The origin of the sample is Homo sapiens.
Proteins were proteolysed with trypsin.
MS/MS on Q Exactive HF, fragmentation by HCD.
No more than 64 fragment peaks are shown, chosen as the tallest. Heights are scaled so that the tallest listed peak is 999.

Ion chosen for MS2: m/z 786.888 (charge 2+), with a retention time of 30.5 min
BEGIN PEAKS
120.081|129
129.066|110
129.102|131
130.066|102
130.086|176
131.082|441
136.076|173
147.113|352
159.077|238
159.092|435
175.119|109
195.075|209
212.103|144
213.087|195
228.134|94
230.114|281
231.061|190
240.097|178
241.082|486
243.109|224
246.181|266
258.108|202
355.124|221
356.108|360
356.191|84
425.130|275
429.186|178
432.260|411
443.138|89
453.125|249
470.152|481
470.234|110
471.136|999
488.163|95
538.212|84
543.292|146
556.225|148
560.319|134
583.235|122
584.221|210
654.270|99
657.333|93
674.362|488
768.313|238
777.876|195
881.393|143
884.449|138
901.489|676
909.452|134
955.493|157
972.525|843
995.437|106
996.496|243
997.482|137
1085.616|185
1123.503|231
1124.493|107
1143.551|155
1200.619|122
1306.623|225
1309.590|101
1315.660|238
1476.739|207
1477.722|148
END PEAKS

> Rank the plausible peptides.
QEDDLANINQWVK
Match confidence: 99%

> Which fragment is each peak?
147.113 y1
246.181 y2
432.260 y3
560.319 y4
674.362 y5
901.489 y7
972.525 y8
1085.616 y9
1315.660 y11
258.108 b2
488.163 b4
129.102 y1-H2O
130.086 y1-NH3
543.292 y4-NH3
657.333 y5-NH3
955.493 y8-NH3
240.097 b2-H2O
241.082 b2-NH3
355.124 b3-H2O
356.108 b3-NH3
470.152 b4-H2O
471.136 b4-NH3
583.235 b5-H2O
584.221 b5-NH3
654.270 b6-H2O
768.313 b7-H2O
881.393 b8-H2O
995.437 b9-H2O
1123.503 b10-H2O
1124.493 b10-NH3
1309.590 b11-H2O
230.114 a2
777.876 precursor-H2O++
228.134 internal-NI
231.061 internal-DD
243.109 internal-NQ
356.191 internal-INQ
429.186 internal-NQW
470.234 internal-NINQ
159.092 immonium W

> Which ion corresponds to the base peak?
The identity of the m/z 471.136 peak is b4-NH3: the first 4 residues (QEDD), charge 1+ after loss of ammonia.